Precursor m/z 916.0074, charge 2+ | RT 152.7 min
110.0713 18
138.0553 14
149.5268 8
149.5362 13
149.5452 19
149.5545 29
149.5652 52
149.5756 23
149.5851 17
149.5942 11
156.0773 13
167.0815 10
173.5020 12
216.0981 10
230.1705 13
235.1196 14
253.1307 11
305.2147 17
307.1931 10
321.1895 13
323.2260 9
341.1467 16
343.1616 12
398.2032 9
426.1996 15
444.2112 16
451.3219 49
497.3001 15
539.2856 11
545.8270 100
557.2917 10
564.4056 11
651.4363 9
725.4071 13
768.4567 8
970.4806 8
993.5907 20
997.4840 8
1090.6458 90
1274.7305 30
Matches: {"TGGLDLPSPPSGTSLK[TMTpro]": "very strong"}
Elemental formula: C74[13C]7H136N18[15N]2O27
Mass error: -3.1 ppm
Cleavages seen: 8 of 15
Neutral mass: 1830.000 Da
Assignments: 545.8270 (y8²⁺); 1090.6458 (y8); 451.3219 (y1); 1274.7305 (y10); 993.5907 (y7); 305.2147 (intact tag); 444.2112 (b5); 426.1996 (b5-H2O); 343.1616 (GGLD internal); 564.4056 (y2); 539.2856 (b6-H2O); 557.2917 (b6); 216.0981 (b3); 651.4363 (y3)

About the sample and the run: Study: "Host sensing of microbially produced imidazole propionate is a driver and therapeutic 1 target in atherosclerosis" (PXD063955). The sample is from Mus musculus. Proteolytic enzyme: trypsin. Spectra from Orbitrap Fusion, fragmentation method HCD.